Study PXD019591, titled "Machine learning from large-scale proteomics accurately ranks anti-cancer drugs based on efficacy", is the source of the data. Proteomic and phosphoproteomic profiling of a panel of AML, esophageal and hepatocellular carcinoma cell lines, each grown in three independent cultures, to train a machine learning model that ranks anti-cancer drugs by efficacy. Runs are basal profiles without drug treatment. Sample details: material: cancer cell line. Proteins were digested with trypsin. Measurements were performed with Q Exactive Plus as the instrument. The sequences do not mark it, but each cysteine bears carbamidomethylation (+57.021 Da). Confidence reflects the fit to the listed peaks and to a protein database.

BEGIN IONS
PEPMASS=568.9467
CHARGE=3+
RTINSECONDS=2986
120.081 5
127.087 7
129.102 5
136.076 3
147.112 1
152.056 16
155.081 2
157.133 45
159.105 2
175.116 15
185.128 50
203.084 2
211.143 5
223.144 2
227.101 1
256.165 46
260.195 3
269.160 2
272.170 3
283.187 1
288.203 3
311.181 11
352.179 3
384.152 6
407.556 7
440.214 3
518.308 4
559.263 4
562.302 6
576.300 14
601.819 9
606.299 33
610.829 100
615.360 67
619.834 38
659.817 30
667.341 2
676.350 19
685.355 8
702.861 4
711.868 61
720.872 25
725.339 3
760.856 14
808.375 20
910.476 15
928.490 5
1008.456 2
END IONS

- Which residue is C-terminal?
  R, that is, arginine.

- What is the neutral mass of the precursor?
  Subtract 1.00728 from the m/z and multiply the result by 3: 1703.818 Da.

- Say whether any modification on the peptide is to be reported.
  Yes, report phosphorylation on S10.

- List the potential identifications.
  ALAMPGRPES[+79.9663]PPVFR
How sure: 99%

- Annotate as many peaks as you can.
  y11-H3PO4²⁺ (610.83), y5 (615.36), y13-H3PO4²⁺ (711.87), b2 (185.13), b3 (256.17), a2 (157.13), y11²⁺ (659.82), y12-H3PO4²⁺ (676.35), y8-H3PO4 (910.48), y13²⁺ (760.86), int PGR (311.18), int PG-CO (127.09), y10-H3PO4²⁺ (562.30), imm F (120.08), y4 (518.31), y12²⁺ (725.34), int AM (203.08), y8 (1008.46), int PG (155.08), int PE (227.10)

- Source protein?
  KN motif and ankyrin repeat domain-containing protein 2 (KANK2, Q63ZY3), residues 366 to 380.

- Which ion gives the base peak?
  Peak at m/z 610.829, assigned y11-H3PO4²⁺: the last 11 residues (PGRPESPPVFR), charge 2+ after loss of phosphoric acid.

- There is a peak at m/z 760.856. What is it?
  At m/z 760.856: y13²⁺, corresponding to the last 13 residues (AMPGRPESPPVFR), charge 2+.